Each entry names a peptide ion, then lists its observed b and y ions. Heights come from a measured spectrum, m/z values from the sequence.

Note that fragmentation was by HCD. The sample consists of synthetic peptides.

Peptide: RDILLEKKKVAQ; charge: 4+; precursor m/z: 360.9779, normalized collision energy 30
147.08   22 [y1] | 218.11   8 [y2] | 272.14   100 [b2] | 351.24   13 [y6++] | 385.22   91 [b3] |
415.76   9 [y7++] | 432.28   3 [b11+++] | 445.28   8 [y4] | 472.30   51 [y8++] | 498.30   16 [b4] |
528.84   13 [y9++] | 573.37   12 [y5] | 611.39   2 [b5] | 612.40   2 [b10++] | 701.47   14 [y6] |
740.43   2 [b6] | 830.51   6 [y7]

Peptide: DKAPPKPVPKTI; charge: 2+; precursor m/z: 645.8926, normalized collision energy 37
132.10   8 [y1] | 233.15   39 [y2] | 244.13   50 [b2] | 315.17   68 [b3] | 361.24   8 [y3] |
412.22   5 [b4] | 440.29   14 [y8++] | 458.30   62 [y4] | 488.81   37 [y9++] | 524.33   5 [y10++] |
529.82   4 [b10++] | 580.35   7 [b11++] | 588.38   2 [y11++] | 637.37   6 [b6] | 654.42   28 [y6] |
734.42   2 [b7] | 782.51   7 [y7] | 833.49   30 [b8] | 879.57   25 [y8] | 976.62   100 [y9] |
1047.66   21 [y10] | 1058.64   9 [b10]

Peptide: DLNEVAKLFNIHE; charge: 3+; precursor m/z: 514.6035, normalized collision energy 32
229.12   81 [b2] | 285.12   82 [y2] | 343.16   42 [b3] | 398.20   10 [y3] | 450.75   17 [y7++] |
486.27   31 [y8++] | 512.25   20 [y4] | 535.80   34 [y9++] | 600.32   18 [y10++] | 657.35   100 [y11++] |
659.31   48 [y5] | 772.40   39 [y6] | 900.49   20 [y7] | 971.53   30 [y8]

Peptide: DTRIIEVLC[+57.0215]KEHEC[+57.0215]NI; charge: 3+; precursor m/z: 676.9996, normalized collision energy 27
132.10   25 [y1] | 217.08   12 [b2] | 246.14   40 [y2] | 364.70   23 [b6++] | 373.18   8 [b3] |
406.18   28 [y3] | 414.23   23 [b7++] | 465.21   10 [y7++] | 470.78   10 [b8++] | 535.22   12 [y4] |
599.35   18 [b5] | 601.77   18 [y9++] | 651.30   33 [y10++] | 679.36   23 [b11++] | 728.39   85 [b6] |
747.89   78 [b12++] | 801.32   12 [y6] | 812.41   83 [b13++] | 827.46   100 [b7] | 892.43   78 [b14++] |
929.41   15 [y7] | 940.55   40 [b8] | 949.45   55 [b15++] | 1089.45   40 [y8] | 1100.58   12 [b9] |
1202.53   12 [y9]

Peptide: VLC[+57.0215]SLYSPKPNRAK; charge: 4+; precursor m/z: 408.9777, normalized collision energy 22
147.11   2 [y1] | 213.16   14 [b2] | 270.84   1 [y7+++] | 293.18   2 [y5++] | 299.85   2 [y8+++] |
354.20   4 [y9+++] | 357.22   1 [y6++] | 373.19   4 [b3] | 391.90   2 [y10+++] | 405.75   19 [y7++] |
420.91   2 [y11+++] | 449.27   35 [y8++] | 460.22   5 [b4] | 474.25   100 [y12+++] | 511.95   27 [y13+++] |
530.80   52 [y9++] | 573.31   3 [b5] | 585.35   16 [y5] | 587.34   22 [y10++] | 630.86   39 [y11++] |
710.87   13 [y12++] | 810.49   2 [y7]

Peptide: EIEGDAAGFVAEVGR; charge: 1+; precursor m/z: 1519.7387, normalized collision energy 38
175.12   40 [y1] | 232.14   7 [y2] | 243.13   9 [b2] | 331.21   38 [y3] | 460.25   7 [y4] |
531.29   13 [y5] | 544.22   8 [b5] | 615.26   6 [b6] | 743.32   8 [b8] | 834.45   11 [y8] |
905.48   8 [y9] | 976.52   100 [y10] | 1148.57   14 [y12] | 1390.70   5 [y14]

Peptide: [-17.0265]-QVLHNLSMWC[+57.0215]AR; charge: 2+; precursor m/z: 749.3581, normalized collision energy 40
175.12   61 [y1] | 211.11   2 [b2] | 246.16   13 [y2] | 324.19   1 [b3] | 406.19   18 [y3] |
461.25   45 [b4] | 575.29   37 [b5] | 587.77   9 [y9++] | 592.27   24 [y4] | 688.38   8 [b6] |
723.31   23 [y5] | 775.41   5 [b7] | 810.34   65 [y6] | 923.42   55 [y7] | 1037.47   100 [y8] |
1174.52   15 [y9]

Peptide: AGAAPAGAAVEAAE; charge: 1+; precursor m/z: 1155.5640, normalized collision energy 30
200.10   12 [b3] | 219.10   3 [y2] | 271.14   17 [b4] | 368.19   100 [b5] | 419.18   3 [y4] |
439.23   24 [b6] | 496.25   37 [b7] | 518.25   3 [y5] | 567.29   65 [b8] | 638.33   68 [b9] |
737.39   36 [b10] | 866.44   30 [b11] | 885.43   51 [y10] | 937.47   18 [b12] | 956.47   6 [y11] |
1008.51   8 [b13]

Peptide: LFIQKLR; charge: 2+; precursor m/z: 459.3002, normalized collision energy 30
175.12   40 [y1] | 261.16   64 [b2] | 288.20   32 [y2] | 329.22   23 [y5++] | 374.24   3 [b3] |
402.76   45 [y6++] | 416.30   19 [y3] | 544.36   62 [y4] | 657.44   100 [y5] | 804.51   32 [y6]

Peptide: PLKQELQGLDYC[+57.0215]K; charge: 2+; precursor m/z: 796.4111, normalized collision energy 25
211.14   12 [b2] | 307.14   25 [y2] | 339.24   25 [b3] | 467.30   25 [b4] | 470.21   38 [y3] |
585.23   25 [y4] | 596.34   12 [b5] | 691.34   100 [y11++] | 709.42   25 [b6] | 747.88   25 [y12++] |
755.34   38 [y6] | 837.48   25 [b7] | 883.40   12 [y7] | 996.48   25 [y8] | 1007.59   12 [b9] |
1122.62   25 [b10] | 1125.52   38 [y9] | 1253.58   38 [y10] | 1381.68   12 [y11]

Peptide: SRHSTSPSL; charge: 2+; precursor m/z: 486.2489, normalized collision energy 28
110.07   6 [immonium H] | 132.10   11 [y1] | 219.13   12 [y2] | 244.14   8 [b2] | 316.19   81 [y3] |
328.66   12 [b6++] | 377.19   15 [b7++] | 403.22   16 [y4] | 420.70   43 [b8++] | 468.23   21 [b4] |
569.28   22 [b5] | 656.31   100 [b6] | 840.40   20 [b8]

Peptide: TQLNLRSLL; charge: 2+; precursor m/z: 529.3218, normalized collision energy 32
132.10   5 [y1] | 230.11   47 [b2] | 245.19   1 [y2] | 343.20   4 [b3] | 407.23   2 [b7++] |
488.32   9 [y4] | 601.40   11 [y5] | 715.45   40 [y6] | 726.43   5 [b6] | 813.46   4 [b7] |
828.53   100 [y7] | 926.54   3 [b8] | 956.59   2 [y8]

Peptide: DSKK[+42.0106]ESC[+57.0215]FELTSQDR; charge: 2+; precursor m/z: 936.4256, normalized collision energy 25
175.12   29 [y1] | 331.16   11 [b3] | 501.27   36 [b4] | 505.24   35 [y4] | 606.28   40 [y5] |
630.31   45 [b5] | 717.34   9 [b6] | 719.37   37 [y6] | 771.35   11 [y12++] | 835.40   44 [y13++] |
848.41   22 [y7] | 878.91   100 [y14++] | 995.48   12 [y8] | 1153.48   9 [b9] | 1155.51   11 [y9] |
1242.54   80 [y10] | 1266.57   12 [b10] | 1367.61   11 [b11] | 1371.58   76 [y11] | 1541.69   33 [y12]